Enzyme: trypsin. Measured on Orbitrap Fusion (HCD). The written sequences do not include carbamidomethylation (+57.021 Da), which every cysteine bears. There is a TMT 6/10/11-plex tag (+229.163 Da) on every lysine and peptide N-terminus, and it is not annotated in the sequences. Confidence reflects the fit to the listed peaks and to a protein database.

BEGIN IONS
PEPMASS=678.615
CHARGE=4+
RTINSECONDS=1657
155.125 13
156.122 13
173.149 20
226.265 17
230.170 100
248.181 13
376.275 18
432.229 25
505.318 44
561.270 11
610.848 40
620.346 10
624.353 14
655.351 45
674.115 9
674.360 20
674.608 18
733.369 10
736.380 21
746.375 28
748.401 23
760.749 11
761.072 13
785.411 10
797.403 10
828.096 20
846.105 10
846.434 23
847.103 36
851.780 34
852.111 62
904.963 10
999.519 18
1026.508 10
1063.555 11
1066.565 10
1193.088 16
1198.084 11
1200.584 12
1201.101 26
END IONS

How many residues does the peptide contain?
Residues: 15.

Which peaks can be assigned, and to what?
  230.170 intact tag
  376.275 y1
  432.229 b2
  505.318 y2
  561.270 b3
  610.848 y6 2+
  620.346 y3
  624.353 b7 2+
  655.351 b11 3+
  674.115 parent-H2O 4+
  674.360 parent-NH3 4+
  674.608 parent-NH3 4+ isotope
  736.380 b13 3+
  746.375 b9 2+
  748.401 y4
  760.749 y13 3+
  797.403 y9 2+

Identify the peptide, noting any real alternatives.
#1 SDESIKEEDKDQDEK, 99%